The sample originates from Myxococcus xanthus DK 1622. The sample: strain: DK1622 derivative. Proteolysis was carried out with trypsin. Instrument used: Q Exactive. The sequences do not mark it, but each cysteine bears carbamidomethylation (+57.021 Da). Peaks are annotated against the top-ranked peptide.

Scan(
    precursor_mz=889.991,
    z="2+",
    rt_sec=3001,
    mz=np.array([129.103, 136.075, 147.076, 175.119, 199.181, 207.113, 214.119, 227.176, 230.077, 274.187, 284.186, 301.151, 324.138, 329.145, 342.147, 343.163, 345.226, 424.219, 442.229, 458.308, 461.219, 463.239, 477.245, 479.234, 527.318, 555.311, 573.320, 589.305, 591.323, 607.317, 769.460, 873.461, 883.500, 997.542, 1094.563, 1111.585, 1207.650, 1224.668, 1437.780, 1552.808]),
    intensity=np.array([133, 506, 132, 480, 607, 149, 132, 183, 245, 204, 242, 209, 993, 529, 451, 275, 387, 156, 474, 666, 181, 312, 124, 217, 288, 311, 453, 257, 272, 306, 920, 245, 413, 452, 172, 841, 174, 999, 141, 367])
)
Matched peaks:
y1 +R 175.119
y2 +V 274.187
y3 +A 345.226
y4 +L 458.308
y7 +PVD 769.460
y8 +N 883.500
y9 +N 997.542
y10 +N 1111.585
y11 +L 1224.668
y14 +GGV 1437.780
y15 +D 1552.808
b2 +LI 227.176
b6 555.311
y10-NH3 1094.563
y11-NH3 1207.650
a2 199.181
a6 527.318
GGV internal 214.119
DGG internal 230.077
DGGV internal 329.145
IDGG internal 343.163
First choice: LIDGGVLNNNPVDLAVR, probability 0.99
Mods: none
Chemical formula: C77H131N23O25
Intensity explained: 60%
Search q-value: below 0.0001
Source protein: Patatin-like phospholipase family protein (MXAN_3780, Q1D5W1)
Observed mass: 1777.967 Da